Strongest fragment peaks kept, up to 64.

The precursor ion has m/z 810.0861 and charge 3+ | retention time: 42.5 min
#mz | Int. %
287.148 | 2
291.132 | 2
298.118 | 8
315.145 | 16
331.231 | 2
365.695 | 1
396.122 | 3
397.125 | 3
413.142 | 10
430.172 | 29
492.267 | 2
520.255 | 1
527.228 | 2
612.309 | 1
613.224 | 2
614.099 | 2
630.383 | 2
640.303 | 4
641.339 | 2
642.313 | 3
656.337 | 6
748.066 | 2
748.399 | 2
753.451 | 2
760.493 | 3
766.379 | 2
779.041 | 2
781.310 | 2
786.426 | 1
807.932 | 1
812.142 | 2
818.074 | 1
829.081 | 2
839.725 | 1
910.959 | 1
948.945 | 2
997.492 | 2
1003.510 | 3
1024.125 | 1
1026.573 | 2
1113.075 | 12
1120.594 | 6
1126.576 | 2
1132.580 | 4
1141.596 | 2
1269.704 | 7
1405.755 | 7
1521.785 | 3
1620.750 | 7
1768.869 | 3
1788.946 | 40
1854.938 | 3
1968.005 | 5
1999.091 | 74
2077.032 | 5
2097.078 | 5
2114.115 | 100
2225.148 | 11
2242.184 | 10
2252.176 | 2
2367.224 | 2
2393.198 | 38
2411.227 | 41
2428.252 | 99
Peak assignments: 331.231 is y3 +ALK; 630.383 is y6 +DIA; 1269.704 is y12; 1521.785 is y14 +DH; 1788.946 is y17 +PAV; 1999.091 is y19 +PI; 2114.115 is y20 +D; 2242.184 is y21 +Q; 748.066 is y21+++; 315.145 is b2 +WQ; 430.172 is b3 +D; 527.228 is b4 +P; 640.303 is b5 +I; 1141.596 is b21++; 2097.078 is y20-NH3; 2225.148 is y21-NH3; 1113.075 is y21-NH3++; 298.118 is b2-NH3; 413.142 is b3-NH3; 948.945 is b17-NH3++; 1132.580 is b21-H2O++; 287.148 is a2; 612.309 is a5; 2428.252 is p; 520.255 is int. PAVDH; 748.399 is y21+++ isotope
Candidate sequences:
#1 WQDPIPAVDHPLADDKDIAALK 0.90
Modifications: none
Calculated mass: 2427.2434 Da
Error: -2.9 ppm
Intensity explained: 72%
Source protein: Catalase-peroxidase (katG, O31066)
Residues: 425-446
Taxon: Caulobacter vibrioides
Neutral mass: 2427.236 Da
Specificity: one end was not made by the enzyme
Order not fixed by the main ion series: P6-V8, D9-H10, P11-K16, D17-A19, A20-L21

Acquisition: This sample is of Caulobacter vibrioides NA1000 origin. Recorded for this sample: strain: NA1000; material: whole cells. Proteins were subjected to digestion with trypsin. Analysis was carried out on timsTOF Pro.